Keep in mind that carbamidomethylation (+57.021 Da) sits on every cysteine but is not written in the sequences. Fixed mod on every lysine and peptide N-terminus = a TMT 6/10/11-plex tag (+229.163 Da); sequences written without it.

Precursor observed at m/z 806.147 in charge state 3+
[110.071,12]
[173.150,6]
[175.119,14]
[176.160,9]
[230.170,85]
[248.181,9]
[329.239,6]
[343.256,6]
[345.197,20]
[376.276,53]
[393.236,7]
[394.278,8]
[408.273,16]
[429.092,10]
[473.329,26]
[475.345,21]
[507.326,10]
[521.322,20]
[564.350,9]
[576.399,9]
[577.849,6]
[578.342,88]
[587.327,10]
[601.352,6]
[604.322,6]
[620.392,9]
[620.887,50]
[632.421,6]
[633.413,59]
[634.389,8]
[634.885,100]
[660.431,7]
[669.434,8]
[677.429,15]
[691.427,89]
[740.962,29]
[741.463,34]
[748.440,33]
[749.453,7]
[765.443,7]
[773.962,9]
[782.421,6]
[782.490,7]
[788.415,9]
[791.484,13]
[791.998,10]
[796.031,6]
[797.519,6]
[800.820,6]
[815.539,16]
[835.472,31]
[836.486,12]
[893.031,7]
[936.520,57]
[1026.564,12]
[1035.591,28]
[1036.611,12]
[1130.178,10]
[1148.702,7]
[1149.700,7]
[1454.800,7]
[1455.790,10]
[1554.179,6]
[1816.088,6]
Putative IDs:
- DLKPENILVTSN[Deamidated]GTVK, 99%
Mods: deamidation on N12
Calculated monoisotopic mass: 2415.4193 Da
Matched intensity: 64%
Cleavages seen: 12 of 15
Precursor neutral mass: 2415.419 Da
Order not shown by the fragments: L2-K3, P4-E5, G13-T14
Assignments:
ion	m/z
tag ion	230.170
b1	345.197
y1	376.276
b3 2+	408.273
y2	475.345
b5 2+	521.322
b6 2+	578.342
y4	633.413
b7 2+	634.885
b8 2+	691.427
b9 2+	740.962
b9 2+ isotope	741.463
y5	748.440
b10 2+	791.484
b3	815.539
y6	835.472
y7	936.520
y8	1035.591

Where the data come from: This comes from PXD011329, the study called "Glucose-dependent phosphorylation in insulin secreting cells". The material is from Rattus norvegicus. The sample: strain: INS-1E; material: cell lysate; medium: Krebs-Ringer bicarbonate HEPES buffer; multiplexed conditions: high glucose 16.7 mM and low glucose 2.5 mM at 5, 30 and 60 min. Enzymatic digestion was performed using trypsin. Instrument | LTQ Orbitrap Elite.